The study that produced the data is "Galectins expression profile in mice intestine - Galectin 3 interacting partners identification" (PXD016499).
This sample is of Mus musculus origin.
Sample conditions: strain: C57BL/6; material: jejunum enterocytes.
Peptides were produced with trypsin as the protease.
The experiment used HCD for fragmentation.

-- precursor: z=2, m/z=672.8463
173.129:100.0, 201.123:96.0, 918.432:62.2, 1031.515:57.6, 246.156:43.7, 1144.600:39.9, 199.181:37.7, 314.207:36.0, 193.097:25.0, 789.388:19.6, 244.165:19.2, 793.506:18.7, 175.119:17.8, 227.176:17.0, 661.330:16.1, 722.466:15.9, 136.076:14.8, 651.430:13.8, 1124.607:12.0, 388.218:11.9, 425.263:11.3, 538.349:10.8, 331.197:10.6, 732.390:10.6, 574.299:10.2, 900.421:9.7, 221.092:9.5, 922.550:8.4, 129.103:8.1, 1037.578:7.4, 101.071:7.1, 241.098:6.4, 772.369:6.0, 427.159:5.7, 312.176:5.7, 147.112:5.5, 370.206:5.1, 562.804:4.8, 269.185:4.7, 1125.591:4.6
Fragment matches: 175.119 y1 +R, 312.176 y2 +H, 425.263 y3 +L, 538.349 y4 +I, 651.430 y5 +L, 722.466 y6 +A, 793.506 y7 +A, 922.550 y8 +E, 1037.578 y9 +D, 1124.607 y10 +S, 562.804 y10 2+, 221.092 b2 +GY, 193.097 a2, 136.076 immonium Y
Proposed peptides:
  GYSDEAALILHR (0.99)
PTMs: none | Elemental formula: C59H93N17O19 | Monoisotopic mass: 1343.6834 Da | Matched intensity: 21% | Backbone bonds with an ion: 10 of 11 | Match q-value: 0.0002 | Protein's organism: Mus musculus | Residues whose order the peaks leave open: G1-Y2
Likely interfering peptide: TVIIEQSWGSPK, 2+, precursor 672.86. Ions: 147.112 y1, 201.123 b2, 244.165 y2, 314.207 b3, 331.197 y3, 388.218 y4, 574.299 y5, 661.330 y6, 789.388 y7, 918.432 y8, 1031.515 y9, 1144.600 y10